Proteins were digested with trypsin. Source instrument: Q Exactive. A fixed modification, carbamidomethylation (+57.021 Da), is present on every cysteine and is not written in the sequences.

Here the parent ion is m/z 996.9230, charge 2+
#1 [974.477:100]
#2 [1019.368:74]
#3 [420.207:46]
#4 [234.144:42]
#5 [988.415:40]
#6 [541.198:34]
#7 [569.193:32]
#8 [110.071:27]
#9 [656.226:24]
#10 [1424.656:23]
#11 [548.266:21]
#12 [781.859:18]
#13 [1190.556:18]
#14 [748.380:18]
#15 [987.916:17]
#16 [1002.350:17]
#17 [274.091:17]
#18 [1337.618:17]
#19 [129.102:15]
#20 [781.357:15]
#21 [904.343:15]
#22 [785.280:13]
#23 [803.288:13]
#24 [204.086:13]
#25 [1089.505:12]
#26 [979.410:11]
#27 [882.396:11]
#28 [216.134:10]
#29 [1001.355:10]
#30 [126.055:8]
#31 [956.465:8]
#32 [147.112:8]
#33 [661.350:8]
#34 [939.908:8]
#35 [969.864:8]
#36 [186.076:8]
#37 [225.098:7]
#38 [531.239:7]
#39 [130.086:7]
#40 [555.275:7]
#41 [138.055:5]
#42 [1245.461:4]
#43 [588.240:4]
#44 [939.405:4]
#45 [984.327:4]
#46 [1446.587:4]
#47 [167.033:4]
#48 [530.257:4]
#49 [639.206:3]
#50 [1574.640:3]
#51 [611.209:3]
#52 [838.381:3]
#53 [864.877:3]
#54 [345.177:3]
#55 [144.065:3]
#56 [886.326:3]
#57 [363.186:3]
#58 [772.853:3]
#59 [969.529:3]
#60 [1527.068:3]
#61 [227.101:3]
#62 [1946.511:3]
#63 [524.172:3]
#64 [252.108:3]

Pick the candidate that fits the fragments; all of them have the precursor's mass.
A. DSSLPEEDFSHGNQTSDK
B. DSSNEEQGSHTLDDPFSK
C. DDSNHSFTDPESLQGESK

C.

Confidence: very strong, 99%
Fragment ions: 974.48 = y9+, 1019.37 = b9+, 420.21 = y4+, 234.14 = y2+, 988.42 = p-NH3++, 541.20 = a5+, 569.19 = b5+, 110.07 = imm(H), 656.23 = b6+, 1424.66 = y13+, 548.27 = y5+, 781.86 = y14++ iso1, 1190.56 = y11+, 748.38 = y7+, 987.92 = p-H2O++, 1002.35 = b9-NH3+, 1337.62 = y12+, 129.10 = y1-H2O+, 781.36 = y14++, 904.34 = b8+, 785.28 = b7-H2O+, 803.29 = b7+, 1089.51 = y10+, 216.13 = y2-H2O+, 1001.36 = b9-H2O+, 956.47 = y9-H2O+, 147.11 = y1+, 661.35 = y6+, 939.91 = y17++ iso1, 225.10 = internal-HS, 531.24 = y5-NH3+, 130.09 = y1-NH3+, 555.28 = internal-PESLQ, 1245.46 = b11+, 939.41 = y17++, 530.26 = y5-H2O+, 838.38 = y15++, 345.18 = y3-H2O+, 886.33 = b8-H2O+, 363.19 = y3+, 227.10 = internal-PE, 252.11 = internal-NH